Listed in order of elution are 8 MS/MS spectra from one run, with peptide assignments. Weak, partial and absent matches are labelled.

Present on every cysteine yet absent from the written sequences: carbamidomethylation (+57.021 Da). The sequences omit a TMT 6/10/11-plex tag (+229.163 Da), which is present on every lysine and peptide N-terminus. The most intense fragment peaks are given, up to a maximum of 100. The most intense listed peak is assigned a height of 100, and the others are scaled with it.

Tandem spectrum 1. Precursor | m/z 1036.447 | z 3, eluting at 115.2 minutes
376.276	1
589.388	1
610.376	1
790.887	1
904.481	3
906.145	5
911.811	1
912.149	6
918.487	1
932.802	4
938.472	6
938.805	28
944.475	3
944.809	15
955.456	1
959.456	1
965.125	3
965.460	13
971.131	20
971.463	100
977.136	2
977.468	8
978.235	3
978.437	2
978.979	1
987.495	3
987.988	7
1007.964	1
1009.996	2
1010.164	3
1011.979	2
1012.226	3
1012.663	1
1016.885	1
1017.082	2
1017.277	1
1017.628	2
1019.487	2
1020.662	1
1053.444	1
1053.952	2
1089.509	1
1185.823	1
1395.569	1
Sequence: S[+79.9663]RS[+79.9663]LASS[+79.9663]KYS[+79.9663]NEDMYFSK (prob. 0.20); alternatively SRS[+79.9663]LAS[+79.9663]S[+79.9663]KYS[+79.9663]NEDMYFSK (prob. 0.15); alternatively S[+79.9663]RSLAS[+79.9663]S[+79.9663]KYS[+79.9663]NEDMYFSK (prob. 0.15); alternatively S[+79.9663]RS[+79.9663]LAS[+79.9663]SKYS[+79.9663]NEDMYFSK (prob. 0.15)
Identified fragments, taking the likeliest candidate:
376.276 → y1
610.376 → y3
790.887 → b9-H3PO4^2+
904.481 → y5
1019.487 → y6
1053.444 → b13-H3PO4^2+
1053.952 → b13-H3PO4^2+ M+1

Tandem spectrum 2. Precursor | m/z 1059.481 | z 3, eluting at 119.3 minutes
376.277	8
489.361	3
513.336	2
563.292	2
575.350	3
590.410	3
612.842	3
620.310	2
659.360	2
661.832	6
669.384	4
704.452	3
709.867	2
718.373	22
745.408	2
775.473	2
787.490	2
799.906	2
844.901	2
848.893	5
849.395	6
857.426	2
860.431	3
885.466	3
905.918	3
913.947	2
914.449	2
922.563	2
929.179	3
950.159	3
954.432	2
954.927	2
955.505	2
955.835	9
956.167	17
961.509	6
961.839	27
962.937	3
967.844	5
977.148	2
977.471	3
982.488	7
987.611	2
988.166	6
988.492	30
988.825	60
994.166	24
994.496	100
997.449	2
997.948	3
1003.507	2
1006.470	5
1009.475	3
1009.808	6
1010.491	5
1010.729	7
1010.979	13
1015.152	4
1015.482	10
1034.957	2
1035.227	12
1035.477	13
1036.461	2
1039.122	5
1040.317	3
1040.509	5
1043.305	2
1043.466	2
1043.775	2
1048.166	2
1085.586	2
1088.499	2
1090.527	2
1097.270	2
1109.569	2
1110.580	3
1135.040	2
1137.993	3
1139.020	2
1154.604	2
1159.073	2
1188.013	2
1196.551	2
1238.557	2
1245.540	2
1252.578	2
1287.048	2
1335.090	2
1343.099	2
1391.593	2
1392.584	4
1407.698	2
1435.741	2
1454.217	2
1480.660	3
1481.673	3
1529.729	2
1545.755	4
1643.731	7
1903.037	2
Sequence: KNS[+79.9663]EQNT[+79.9663]IYNNS[+79.9663]SIT[+79.9663]NTIK (prob. 0.90)
Intensity explained: 21%; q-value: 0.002; Organism: Plasmodium falciparum; Residues the ladder does not order: K1-Q5, T7-I8, S13-I14
Identified fragments:
376.277 → y1
489.361 → y2
563.292 → b5^2+
590.410 → y3
620.310 → b6^2+
661.832 → b7-H3PO4^2+
704.452 → y4
718.373 → b8-H3PO4^2+
787.490 → y5-H3PO4
799.906 → b9-H3PO4^2+
848.893 → b9^2+
849.395 → b9^2+ M+1
885.466 → y5
905.918 → b10^2+
913.947 → b11-H3PO4^2+
914.449 → b11-H3PO4^2+ M+1
954.432 → b11-NH3^2+
954.927 → b11-NH3^2+ M+1
962.937 → b11^2+
987.611 → y7-H3PO4
997.449 → b12-H3PO4^2+
997.948 → b12-H3PO4^2+ M+1
1085.586 → y7
1137.993 → b14-NH3^2+
1154.604 → y8-H3PO4
1188.013 → b15-H3PO4^2+
1252.578 → y8
1392.584 → b18-NH3^2+
1435.741 → b8-H3PO4
1480.660 → y10
1481.673 → y10 M+1
1545.755 → y11-H3PO4
1643.731 → y11

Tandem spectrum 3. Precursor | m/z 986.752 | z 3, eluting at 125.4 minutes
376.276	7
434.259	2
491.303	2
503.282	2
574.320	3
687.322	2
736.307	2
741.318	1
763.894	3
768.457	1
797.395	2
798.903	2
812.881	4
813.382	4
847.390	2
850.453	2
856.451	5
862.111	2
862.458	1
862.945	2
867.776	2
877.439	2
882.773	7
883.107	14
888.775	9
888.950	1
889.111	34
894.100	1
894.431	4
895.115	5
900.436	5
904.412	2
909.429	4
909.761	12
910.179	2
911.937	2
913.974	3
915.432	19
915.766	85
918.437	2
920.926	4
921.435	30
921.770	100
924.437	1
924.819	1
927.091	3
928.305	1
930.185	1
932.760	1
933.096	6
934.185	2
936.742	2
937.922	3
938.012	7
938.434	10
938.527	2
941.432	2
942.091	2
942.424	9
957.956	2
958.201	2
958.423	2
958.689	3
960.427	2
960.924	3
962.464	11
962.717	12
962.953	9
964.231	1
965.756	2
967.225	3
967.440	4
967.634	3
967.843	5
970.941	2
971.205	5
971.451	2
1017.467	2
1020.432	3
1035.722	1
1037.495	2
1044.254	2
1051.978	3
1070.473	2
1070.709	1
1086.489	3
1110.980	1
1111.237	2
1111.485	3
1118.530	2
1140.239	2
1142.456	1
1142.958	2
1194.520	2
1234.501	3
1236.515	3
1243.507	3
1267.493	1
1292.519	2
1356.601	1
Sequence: GFS[+79.9663]AS[+79.9663]SLNNKS[+79.9663]FSM[+15.9949]T[+79.9663]NDK (prob. 0.35); alternatively GFS[+79.9663]AS[+79.9663]SLNNKS[+79.9663]FS[+79.9663]M[+15.9949]TNDK (prob. 0.30); alternatively GFS[+79.9663]ASS[+79.9663]LNNKS[+79.9663]FSM[+15.9949]T[+79.9663]NDK (prob. 0.15); alternatively GFS[+79.9663]ASS[+79.9663]LNNKS[+79.9663]FS[+79.9663]M[+15.9949]TNDK (prob. 0.10)
Organism: Plasmodium falciparum
Identified fragments, taking the likeliest candidate:
376.276 → y1
434.259 → b2
491.303 → y2
503.282 → b3-H3PO4
574.320 → b4-H3PO4
741.318 → b5-H3PO4
763.894 → b10-H3PO4^2+
797.395 → y9-H3PO4^2+
812.881 → b10^2+
813.382 → b10^2+ M+1
847.390 → b11-H3PO4^2+
920.926 → b12-H3PO4^2+
941.432 → b7-H3PO4
960.427 → y11^2+
960.924 → b12-H2O^2+
1020.432 → y6
1051.978 → y13-NH3^2+
1234.501 → b16^2+
1236.515 → y8-H3PO4
1267.493 → b9

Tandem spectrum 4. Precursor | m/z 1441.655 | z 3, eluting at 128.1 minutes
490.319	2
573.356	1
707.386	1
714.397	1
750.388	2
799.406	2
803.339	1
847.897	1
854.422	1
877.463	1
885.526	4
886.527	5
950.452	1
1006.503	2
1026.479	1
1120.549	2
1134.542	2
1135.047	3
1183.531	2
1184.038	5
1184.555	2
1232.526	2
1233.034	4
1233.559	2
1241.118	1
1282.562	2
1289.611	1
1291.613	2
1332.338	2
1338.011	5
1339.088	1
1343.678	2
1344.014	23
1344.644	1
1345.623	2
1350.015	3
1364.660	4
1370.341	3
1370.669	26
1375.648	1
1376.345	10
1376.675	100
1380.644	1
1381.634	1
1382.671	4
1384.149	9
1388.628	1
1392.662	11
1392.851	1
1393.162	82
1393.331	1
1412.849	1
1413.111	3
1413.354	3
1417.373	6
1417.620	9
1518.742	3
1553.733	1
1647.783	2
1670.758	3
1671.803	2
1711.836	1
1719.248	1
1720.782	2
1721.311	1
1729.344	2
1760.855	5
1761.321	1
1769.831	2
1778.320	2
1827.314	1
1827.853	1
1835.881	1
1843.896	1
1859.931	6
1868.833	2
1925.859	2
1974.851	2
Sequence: EQGGLYENGNNIEIVGEENIES[+79.9663]DISS[+79.9663]KDT[+79.9663]NK (prob. 0.30); alternatively EQGGLYENGNNIEIVGEENIES[+79.9663]DIS[+79.9663]SKDT[+79.9663]NK (prob. 0.25); alternatively EQGGLYENGNNIEIVGEENIESDIS[+79.9663]S[+79.9663]KDT[+79.9663]NK (prob. 0.20); alternatively EQGGLYENGNNIEIVGEENIES[+79.9663]DIS[+79.9663]S[+79.9663]KDTNK (prob. 0.15)
Organism: Plasmodium falciparum
Identified fragments, taking the likeliest candidate:
490.319 → y2
573.356 → y3-H3PO4
714.397 → b5
847.897 → y10-H3PO4^2+
877.463 → b6
1006.503 → b7
1120.549 → b8
1183.531 → y16-H3PO4^2+
1184.038 → y16-H3PO4^2+ M+1
1232.526 → y16^2+
1233.034 → y16^2+ M+1
1289.611 → y18-H3PO4^2+
1291.613 → b10
1388.628 → b11-NH3
1518.742 → b12
1647.783 → b13
1760.855 → b14
1859.931 → b15

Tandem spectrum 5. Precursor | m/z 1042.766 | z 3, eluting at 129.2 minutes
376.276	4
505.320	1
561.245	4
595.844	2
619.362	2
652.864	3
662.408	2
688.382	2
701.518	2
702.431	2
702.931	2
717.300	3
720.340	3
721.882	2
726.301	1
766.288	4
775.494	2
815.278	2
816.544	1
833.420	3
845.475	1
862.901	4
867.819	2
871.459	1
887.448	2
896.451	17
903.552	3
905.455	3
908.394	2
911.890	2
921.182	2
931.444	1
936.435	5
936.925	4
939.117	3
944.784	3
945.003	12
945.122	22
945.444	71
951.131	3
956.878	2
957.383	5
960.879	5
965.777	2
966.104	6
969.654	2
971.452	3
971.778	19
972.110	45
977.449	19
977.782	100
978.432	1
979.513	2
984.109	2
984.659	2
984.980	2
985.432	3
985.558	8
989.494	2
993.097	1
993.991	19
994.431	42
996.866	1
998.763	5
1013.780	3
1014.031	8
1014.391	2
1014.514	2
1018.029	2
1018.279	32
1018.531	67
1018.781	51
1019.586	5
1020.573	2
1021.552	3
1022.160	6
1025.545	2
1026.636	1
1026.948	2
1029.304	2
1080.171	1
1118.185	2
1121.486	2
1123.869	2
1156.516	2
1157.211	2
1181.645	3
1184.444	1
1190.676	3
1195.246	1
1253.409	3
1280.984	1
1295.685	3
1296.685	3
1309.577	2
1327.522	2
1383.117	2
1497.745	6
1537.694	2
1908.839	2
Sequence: VYGILQDYNSDS[+79.9663]NES[+79.9663]EHS[+79.9663]NEK (prob. 0.85)
Intensity explained: 6%; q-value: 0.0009; Organism: Plasmodium falciparum; Residues the ladder does not order: V1-I4, D7-Y8, S10-D11, S12-S18
Identified fragments:
376.276 → y1
505.320 → y2
561.245 → y7-H3PO4^2+
619.362 → y3
662.408 → b4
688.382 → y4-H3PO4
766.288 → y10-H3PO4^2+
775.494 → b5
815.278 → y10^2+
903.552 → b6
1121.486 → y7-H3PO4
1181.645 → b8
1280.984 → y18-NH3^2+
1295.685 → b9
1296.685 → b9 M+1
1497.745 → b11

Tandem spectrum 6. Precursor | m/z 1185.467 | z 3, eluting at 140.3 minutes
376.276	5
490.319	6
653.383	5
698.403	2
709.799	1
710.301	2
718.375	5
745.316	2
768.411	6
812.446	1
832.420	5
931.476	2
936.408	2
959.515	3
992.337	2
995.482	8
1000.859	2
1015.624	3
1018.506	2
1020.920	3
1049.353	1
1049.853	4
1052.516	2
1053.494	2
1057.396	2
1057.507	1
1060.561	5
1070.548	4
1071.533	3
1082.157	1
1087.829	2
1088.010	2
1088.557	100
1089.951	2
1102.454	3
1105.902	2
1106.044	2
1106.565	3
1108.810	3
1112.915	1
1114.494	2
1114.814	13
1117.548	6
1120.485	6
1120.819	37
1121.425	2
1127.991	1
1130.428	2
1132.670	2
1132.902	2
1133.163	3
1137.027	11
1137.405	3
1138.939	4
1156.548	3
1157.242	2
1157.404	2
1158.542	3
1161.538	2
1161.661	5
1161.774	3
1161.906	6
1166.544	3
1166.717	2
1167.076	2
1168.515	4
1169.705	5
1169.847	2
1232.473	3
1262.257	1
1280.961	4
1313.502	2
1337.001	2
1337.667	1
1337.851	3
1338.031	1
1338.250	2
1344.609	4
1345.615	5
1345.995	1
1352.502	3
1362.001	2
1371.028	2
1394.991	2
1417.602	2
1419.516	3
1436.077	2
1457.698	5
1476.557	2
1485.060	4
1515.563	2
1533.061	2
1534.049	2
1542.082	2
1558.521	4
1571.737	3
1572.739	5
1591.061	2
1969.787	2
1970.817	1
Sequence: M[+15.9949]NNINYGEYLNS[+79.9663]DDAYS[+79.9663]S[+79.9663]SYDYNK (prob. 0.75); alternatively M[+15.9949]NNINYGEYLNS[+79.9663]DDAYSS[+79.9663]S[+79.9663]YDYNK (prob. 0.05); alternatively M[+15.9949]NNINYGEYLNS[+79.9663]DDAYS[+79.9663]SS[+79.9663]YDYNK (prob. 0.05)
Organism: Plasmodium falciparum
Identified fragments, taking the likeliest candidate:
376.276 → y1
490.319 → y2
653.383 → y3
718.375 → b4
768.411 → y4
832.420 → b5
931.476 → y5
992.337 → y13^2+
995.482 → b6
1018.506 → y6
1049.353 → y14^2+
1105.902 → y15^2+
1117.548 → b8-CH4SO
1344.609 → b9
1345.615 → b9 M+1
1352.502 → y8
1362.001 → y19^2+
1417.602 → y9-H3PO4
1457.698 → b10
1515.563 → y9
1571.737 → b11
1572.739 → b11 M+1

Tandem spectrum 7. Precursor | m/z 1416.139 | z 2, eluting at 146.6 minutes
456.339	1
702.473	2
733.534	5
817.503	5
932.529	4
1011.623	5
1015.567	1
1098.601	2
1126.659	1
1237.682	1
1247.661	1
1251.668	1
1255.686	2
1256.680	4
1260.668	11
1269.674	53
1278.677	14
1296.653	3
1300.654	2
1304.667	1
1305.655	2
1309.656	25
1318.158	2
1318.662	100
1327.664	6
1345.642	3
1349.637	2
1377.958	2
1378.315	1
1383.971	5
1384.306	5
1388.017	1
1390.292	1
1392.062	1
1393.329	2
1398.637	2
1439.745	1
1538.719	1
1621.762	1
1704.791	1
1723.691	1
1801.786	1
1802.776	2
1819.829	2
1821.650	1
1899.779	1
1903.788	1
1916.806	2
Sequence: IIFVDDT[+79.9663]T[+79.9663]S[+79.9663]DEDYDKK (prob. 0.90)
Intensity explained: 11%; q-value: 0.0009; Organism: Plasmodium falciparum; Residues the ladder does not order: I1-I2, F3-V4, T7-D10, Y13-D14
Identified fragments:
456.339 → b2
702.473 → b4
733.534 → y2
817.503 → b5
932.529 → b6
1011.623 → y4
1015.567 → b7-H3PO4
1126.659 → y5
1237.682 → y6-H2O
1255.686 → y6
1439.745 → y8-H3PO4
1801.786 → y10-H3PO4
1802.776 → y10-H3PO4 M+1
1916.806 → y11-H3PO4

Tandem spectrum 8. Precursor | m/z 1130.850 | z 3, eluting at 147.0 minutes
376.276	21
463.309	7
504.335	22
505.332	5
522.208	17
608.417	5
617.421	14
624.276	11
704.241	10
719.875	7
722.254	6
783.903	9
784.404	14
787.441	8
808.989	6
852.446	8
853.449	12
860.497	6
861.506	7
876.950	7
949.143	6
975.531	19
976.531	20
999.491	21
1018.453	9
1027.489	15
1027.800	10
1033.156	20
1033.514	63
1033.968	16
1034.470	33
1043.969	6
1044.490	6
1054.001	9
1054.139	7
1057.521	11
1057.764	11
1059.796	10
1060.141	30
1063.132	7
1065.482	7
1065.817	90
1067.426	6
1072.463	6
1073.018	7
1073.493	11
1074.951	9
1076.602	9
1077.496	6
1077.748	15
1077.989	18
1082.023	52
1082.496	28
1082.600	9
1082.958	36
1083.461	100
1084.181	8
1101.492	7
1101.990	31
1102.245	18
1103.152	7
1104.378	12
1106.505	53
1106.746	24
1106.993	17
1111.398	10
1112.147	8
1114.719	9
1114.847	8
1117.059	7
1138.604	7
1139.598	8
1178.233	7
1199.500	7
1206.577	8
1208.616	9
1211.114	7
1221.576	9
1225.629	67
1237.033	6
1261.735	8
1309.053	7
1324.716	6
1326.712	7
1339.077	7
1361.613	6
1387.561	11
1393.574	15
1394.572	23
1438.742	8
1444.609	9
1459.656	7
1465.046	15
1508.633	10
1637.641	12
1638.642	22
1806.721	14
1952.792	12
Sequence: YYNS[+79.9663]IS[+79.9663]YIDESVQNVSYDNEIQK at M+1 (prob. 0.70); alternatively YYNS[+79.9663]ISY[+79.9663]IDESVQNVSYDNEIQK at M+1 (prob. 0.10); alternatively YYNSIS[+79.9663]Y[+79.9663]IDESVQNVSYDNEIQK at M+1 (prob. 0.05)
Organism: Plasmodium falciparum
Identified fragments, taking the likeliest candidate:
376.276 → y1
504.335 → y2
617.421 → y3
719.875 → y10^2+
783.903 → y11^2+
784.404 → y11^2+ M+1
852.446 → b5-H3PO4
853.449 → b5-H3PO4 M+1
860.497 → y5
861.506 → y5 M+1
876.950 → y13^2+
975.531 → y6
976.531 → y6 M+1
1138.604 → y7
1139.598 → y7 M+1
1225.629 → y8
1393.574 → b8
1394.572 → b8 M+1
1438.742 → y10
1637.641 → b10
1638.642 → b10 M+1
1806.721 → b12-NH3

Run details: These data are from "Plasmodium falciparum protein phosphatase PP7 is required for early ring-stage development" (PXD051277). The analysed material came from Plasmodium falciparum 3D7. The sample: strain: 3D7 DiCre PP7-HA:loxP; material: schizonts (saponin-lysed parasite pellet); medium: RPMI 1640 with Albumax II in human erythrocytes; extract: SMOAC phosphopeptide enrichment, basic reversed-phase fractionation; tmt channels: vehicle (DMSO) vs rapamycin-induced PP7 disruption, 5 each; fraction: fraction 4. Proteins were subjected to digestion with trypsin. Instrument used: Orbitrap Eclipse. Fragmentation used: CID.